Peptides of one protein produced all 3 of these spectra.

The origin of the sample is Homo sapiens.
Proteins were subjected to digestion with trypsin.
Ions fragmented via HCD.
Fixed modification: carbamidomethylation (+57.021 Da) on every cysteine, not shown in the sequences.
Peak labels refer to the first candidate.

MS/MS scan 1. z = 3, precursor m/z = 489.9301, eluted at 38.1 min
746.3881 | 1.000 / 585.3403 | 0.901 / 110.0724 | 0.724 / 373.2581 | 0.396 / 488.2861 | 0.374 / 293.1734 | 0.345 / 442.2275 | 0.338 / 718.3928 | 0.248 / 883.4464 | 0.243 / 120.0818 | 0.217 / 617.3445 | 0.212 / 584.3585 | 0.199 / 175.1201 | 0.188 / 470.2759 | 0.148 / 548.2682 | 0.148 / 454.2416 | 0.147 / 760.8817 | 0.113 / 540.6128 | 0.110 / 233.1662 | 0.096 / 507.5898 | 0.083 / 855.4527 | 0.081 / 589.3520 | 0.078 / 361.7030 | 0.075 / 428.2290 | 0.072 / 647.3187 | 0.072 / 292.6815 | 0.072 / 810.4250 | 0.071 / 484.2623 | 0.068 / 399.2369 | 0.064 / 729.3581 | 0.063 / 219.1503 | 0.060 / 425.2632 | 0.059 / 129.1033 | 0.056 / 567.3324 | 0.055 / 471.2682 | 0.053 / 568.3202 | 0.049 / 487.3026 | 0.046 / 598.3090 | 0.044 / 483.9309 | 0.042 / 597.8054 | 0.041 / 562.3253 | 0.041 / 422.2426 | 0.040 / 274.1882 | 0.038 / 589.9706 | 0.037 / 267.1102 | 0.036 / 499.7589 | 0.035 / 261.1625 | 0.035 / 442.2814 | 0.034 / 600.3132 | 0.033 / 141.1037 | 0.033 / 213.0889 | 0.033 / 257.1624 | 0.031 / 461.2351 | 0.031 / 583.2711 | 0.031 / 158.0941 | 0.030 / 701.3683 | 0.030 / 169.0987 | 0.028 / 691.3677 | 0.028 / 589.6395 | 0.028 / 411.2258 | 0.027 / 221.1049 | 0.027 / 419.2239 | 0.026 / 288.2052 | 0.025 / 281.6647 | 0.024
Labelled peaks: y(1)+ (175.12), y(2)+ (274.19), y(3)+ (373.26), y(4)+ (488.29), y(5)+ (585.34), y(5)++ (293.17), y(6)++ (361.70), y(8)++ (499.76), b(3)+ (399.24), b(4)+ (470.28), b(5)+ (617.34), b(6)+ (746.39), b(7)+ (883.45), b(7)++ (442.23), b(9)++ (548.27), b(10)++ (597.81), y(1)-NH3+ (158.09), y(2)-NH3+ (257.16), b(5)-NH3+ (600.31), b(6)-NH3+ (729.36), a(4)+ (442.28), a(5)+ (589.35), a(6)+ (718.39), a(7)+ (855.45), precursor-H2O+++ (483.93), int PN[Deamidated] (213.09), int EH (267.11), int PN[Deamidated]VV (411.23), H immonium (110.07), F immonium (120.08), precursor-H2O+++ iso1 (484.26), b(10)++ iso1 (598.31)
First choice: RLEAFEHPN[Deamidated]VVR, 99%

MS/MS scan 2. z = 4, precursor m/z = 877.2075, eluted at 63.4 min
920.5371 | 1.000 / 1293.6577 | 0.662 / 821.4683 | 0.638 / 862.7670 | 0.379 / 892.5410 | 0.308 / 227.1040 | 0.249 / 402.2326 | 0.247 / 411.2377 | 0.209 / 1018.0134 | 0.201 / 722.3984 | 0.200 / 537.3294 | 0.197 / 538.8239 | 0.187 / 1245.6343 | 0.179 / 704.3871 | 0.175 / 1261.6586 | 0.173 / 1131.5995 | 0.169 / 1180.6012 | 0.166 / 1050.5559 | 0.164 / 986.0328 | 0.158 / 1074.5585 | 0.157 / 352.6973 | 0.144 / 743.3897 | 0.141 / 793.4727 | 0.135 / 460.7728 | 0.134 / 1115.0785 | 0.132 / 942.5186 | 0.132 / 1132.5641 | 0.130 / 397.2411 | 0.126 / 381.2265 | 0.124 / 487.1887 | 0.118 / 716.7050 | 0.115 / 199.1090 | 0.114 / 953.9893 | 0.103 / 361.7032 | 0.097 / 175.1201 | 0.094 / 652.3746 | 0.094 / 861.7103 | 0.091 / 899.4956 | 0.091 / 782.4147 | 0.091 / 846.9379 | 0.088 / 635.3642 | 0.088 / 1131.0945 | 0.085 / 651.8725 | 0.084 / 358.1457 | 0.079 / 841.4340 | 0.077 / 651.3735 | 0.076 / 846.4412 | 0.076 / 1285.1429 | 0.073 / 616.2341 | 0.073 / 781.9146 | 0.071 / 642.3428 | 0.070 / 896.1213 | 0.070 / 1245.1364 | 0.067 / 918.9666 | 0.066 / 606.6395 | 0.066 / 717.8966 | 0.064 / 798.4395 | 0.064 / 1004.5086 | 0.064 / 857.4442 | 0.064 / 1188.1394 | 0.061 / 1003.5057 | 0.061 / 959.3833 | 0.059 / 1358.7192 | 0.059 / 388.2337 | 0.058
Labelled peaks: y(1)+ (175.12), y(4)+ (537.33), y(5)+ (651.37), y(6)+ (798.44), y(7)+ (899.50), y(16)++ (942.52), y(17)++ (986.03), y(18)++ (1050.56), y(19)++ (1115.08), y(20)++ (1180.60), y(22)++ (1293.66), y(22)+++ (862.77), b(6)+ (635.36), b(7)+ (722.40), b(7)++ (361.70), b(8)+ (821.47), b(8)++ (411.24), b(9)+ (920.54), b(9)++ (460.77), y(22)-NH3++ (1285.14), b(7)-H2O+ (704.39), b(7)-H2O++ (352.70), b(8)-H2O++ (402.23), a(8)+ (793.47), a(9)+ (892.54), int PE-CO (199.11), int PE (227.10), int PEM (358.15), int PEME (487.19), int PEMEE (616.23)
First choice: GPRPVQSVVPEMEESGAQLLLEM[Oxidation]LTFNPHKR, 99%

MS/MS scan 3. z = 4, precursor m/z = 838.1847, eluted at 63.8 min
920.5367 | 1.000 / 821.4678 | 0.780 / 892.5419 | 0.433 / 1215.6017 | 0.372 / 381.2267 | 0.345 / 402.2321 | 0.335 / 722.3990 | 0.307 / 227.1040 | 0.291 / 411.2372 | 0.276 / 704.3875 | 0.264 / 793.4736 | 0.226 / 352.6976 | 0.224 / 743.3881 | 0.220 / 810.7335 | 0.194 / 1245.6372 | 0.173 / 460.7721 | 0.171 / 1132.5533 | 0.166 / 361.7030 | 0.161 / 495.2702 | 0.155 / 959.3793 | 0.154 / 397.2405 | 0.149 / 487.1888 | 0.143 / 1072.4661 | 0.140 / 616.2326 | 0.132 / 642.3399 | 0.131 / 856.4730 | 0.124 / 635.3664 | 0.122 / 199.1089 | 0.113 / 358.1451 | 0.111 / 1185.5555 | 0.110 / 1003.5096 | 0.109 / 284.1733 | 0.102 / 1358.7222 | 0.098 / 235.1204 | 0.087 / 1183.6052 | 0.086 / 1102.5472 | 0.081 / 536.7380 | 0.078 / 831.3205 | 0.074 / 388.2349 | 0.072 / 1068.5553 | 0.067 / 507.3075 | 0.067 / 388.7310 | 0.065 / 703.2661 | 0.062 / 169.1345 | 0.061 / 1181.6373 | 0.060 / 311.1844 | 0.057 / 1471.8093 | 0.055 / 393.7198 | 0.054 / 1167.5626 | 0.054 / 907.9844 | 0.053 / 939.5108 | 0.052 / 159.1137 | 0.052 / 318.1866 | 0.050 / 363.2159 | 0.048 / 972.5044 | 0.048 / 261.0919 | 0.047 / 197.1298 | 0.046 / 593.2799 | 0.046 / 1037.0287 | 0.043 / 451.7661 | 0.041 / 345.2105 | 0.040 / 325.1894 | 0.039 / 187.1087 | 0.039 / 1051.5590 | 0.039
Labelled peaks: y(2)+ (284.17), y(3)+ (381.23), y(4)+ (495.27), y(5)+ (642.34), y(6)+ (743.39), y(7)+ (856.47), y(8)+ (1003.51), y(9)+ (1132.55), y(10)+ (1245.64), y(11)+ (1358.72), y(12)+ (1471.81), y(16)++ (907.98), y(17)++ (972.50), y(18)++ (1037.03), y(19)++ (1102.55), y(21)++ (1215.60), y(21)+++ (810.73), b(3)+ (311.18), b(5)+ (507.31), b(6)+ (635.37), b(6)++ (318.19), b(7)+ (722.40), b(7)++ (361.70), b(8)+ (821.47), b(8)++ (411.24), b(9)+ (920.54), b(9)++ (460.77), y(3)-H2O+ (363.22), y(8)-CH4SO+ (939.51), y(9)-CH4SO+ (1068.56), y(10)-CH4SO+ (1181.64), b(7)-H2O+ (704.39), b(7)-H2O++ (352.70), b(8)-H2O++ (402.23), b(9)-H2O++ (451.77), a(8)+ (793.47), a(9)+ (892.54), int SV-CO (159.11), int PV-CO (169.13), int SV (187.11), int PV (197.13), int PE-CO (199.11), int PE (227.10), int PH (235.12), int EM (261.09), int PVQ (325.19), int PEM (358.15), int PEME (487.19), int PEMEE (616.23), int PEMEES (703.27)
First choice: GPRPVQSVVPEMEESGAQLLLEM[Oxidation]LTFNPHK, 99%

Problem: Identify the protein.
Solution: Cyclin-dependent kinase 4 (CDK4, P11802).

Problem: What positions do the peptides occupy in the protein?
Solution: RLEAFEHPNVVR (62-73), GPRPVQSVVPEMEESGAQLLLEMLTFNPHK (253-282), GPRPVQSVVPEMEESGAQLLLEMLTFNPHKR (253-283).

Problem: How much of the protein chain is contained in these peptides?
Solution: 43 of the 303 residues, or 14%.